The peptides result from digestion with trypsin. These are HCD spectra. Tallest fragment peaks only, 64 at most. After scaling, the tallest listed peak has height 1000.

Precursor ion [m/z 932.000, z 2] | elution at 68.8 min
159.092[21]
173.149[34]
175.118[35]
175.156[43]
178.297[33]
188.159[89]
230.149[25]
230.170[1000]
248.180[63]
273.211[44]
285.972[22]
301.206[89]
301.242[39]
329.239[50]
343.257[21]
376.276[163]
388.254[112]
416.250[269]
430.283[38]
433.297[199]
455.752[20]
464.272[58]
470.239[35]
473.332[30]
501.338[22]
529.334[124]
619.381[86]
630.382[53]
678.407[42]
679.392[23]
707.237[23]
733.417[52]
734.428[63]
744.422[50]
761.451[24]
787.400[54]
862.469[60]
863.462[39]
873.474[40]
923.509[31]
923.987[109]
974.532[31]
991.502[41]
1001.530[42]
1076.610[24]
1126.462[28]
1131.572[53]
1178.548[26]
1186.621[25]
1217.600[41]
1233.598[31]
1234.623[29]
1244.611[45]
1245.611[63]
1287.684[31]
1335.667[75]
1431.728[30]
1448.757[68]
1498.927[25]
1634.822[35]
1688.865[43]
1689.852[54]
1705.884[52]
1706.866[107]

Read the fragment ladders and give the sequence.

The precursor has m/z 932.000 and charge 2+, which gives a neutral mass of 1861.985 Da.

From a start of water plus a proton (19.018), the y ions read from the C-terminal end:
y1 376.276: +357.258 = K(+229.16)
y2 433.297: +57.021 = G
y3 619.381: +186.084 = W
y4 733.417: +114.036 = N
y5 862.469: +129.052 = E
y6 991.502: +129.033 = E
y8 1233.598: +242.096 = perhaps N + Q (order unknown)
What remains between the final y ion and the whole peptide (MH+)? 629.39 = a gap (residues unknown)

The b-ion series, read from the N-terminus, with a start of 1.007 (one proton):
b1 416.250: +415.243 = W with the terminal +229.16
b2 529.334: +113.084 = L/I
b3 630.382: +101.048 = T
b4 744.422: +114.040 = N
b6 1001.530: +257.108 = perhaps A + W, or E + Q (order unknown)
b8 1244.611: +243.081 = perhaps D + Q, or E + N, or G + W (order unknown)
Subtract the last b ion from the whole peptide (MH+, less water): 600.37 = a gap (residues unknown)

Across the two ladders, b 744.422 to the complement of y 991.502: 128.08 = Q

Matched peptide: (+229.16)-WLTNQEENWGK(+229.16). Calculated mass: 1861.973 Da. The steps do not tell L from I, so the letters chosen there are not shown by the ladders.

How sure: 0.90
Peak labels: immonium W (159.092), intact tag (230.170), y1 (376.276), a1 (388.254), b1 (416.250), y2 (433.297), a2 (501.338), b2 (529.334), y3 (619.381), b3 (630.382), y4 (733.417), b4 (744.422), y5 (862.469), y6 (991.502), b6 (1001.530), y8 (1233.598), b8 (1244.611), b8 isotope (1245.611)